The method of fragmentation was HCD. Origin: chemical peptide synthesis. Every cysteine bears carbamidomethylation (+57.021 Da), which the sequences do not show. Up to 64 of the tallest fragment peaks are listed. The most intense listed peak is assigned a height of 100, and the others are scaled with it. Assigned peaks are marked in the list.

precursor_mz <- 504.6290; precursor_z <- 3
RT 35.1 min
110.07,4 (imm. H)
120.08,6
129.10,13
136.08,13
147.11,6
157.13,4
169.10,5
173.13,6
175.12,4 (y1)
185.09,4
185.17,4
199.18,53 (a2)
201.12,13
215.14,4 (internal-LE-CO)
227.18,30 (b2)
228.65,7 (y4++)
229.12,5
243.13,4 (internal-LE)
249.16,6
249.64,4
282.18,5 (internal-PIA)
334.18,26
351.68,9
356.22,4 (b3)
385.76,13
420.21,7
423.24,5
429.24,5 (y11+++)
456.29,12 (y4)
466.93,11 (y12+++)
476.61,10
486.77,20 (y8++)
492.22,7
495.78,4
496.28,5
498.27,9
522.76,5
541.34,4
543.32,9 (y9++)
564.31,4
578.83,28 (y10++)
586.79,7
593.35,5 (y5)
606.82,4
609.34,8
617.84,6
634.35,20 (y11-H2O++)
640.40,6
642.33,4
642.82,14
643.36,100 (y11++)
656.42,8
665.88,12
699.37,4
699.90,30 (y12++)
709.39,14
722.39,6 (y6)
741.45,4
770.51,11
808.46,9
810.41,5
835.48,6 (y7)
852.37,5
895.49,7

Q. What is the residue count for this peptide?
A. 13 residues long.

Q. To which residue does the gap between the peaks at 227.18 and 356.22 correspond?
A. They sit 129.04 apart, and that matches glutamate (E) (residue mass 129.04).

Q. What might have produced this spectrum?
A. LLEALHLEHPIAR
Estimated confidence: very strong